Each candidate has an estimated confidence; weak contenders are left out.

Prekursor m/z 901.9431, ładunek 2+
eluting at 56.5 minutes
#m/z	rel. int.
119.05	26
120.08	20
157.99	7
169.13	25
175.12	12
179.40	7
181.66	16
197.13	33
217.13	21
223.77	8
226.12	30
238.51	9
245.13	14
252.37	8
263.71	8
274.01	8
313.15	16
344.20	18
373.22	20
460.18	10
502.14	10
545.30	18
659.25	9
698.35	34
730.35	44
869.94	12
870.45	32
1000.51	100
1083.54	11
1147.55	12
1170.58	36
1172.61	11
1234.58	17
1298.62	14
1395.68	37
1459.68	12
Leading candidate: VPFPQSM(+15.99)PTQETAPTR, 99%
PTMs: oxidation on M7 | Molecular formula: C78H123N21O26S | Calculated monoisotopic mass: 1801.8669 Da | Precursor mass error: +2.6 ppm | Matched intensity: 76% | Bonds covered: 8 of 15 | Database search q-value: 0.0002 | Precursor neutral mass: 1801.872 Da
Annotated peaks:
immonium F: 120.08
a2: 169.13
y1: 175.12
b2: 197.13
int. PF-CO: 217.13
int. PQ: 226.12
int. PF: 245.13
int. PQS: 313.15
b3: 344.20
y3: 373.22
int. PQSM(+15.99): 460.18
y5: 545.30
y13-CH4SO²⁺: 698.35
y13²⁺: 730.35
precursor-CH4SO²⁺: 869.94
y9: 1000.51
y10-CH4SO: 1083.54
y10: 1147.55
y11-CH4SO: 1170.58
y11: 1234.58
y13-CH4SO: 1395.68
y13: 1459.68

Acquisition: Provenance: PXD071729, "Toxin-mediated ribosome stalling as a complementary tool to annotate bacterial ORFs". Sample source (organism): Mycobacterium tuberculosis H37Rv. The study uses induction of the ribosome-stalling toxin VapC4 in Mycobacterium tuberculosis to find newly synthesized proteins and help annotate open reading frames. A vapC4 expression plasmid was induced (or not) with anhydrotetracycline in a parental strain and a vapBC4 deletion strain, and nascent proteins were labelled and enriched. Peptides were produced with trypsin as the protease. The instrument was Orbitrap Eclipse.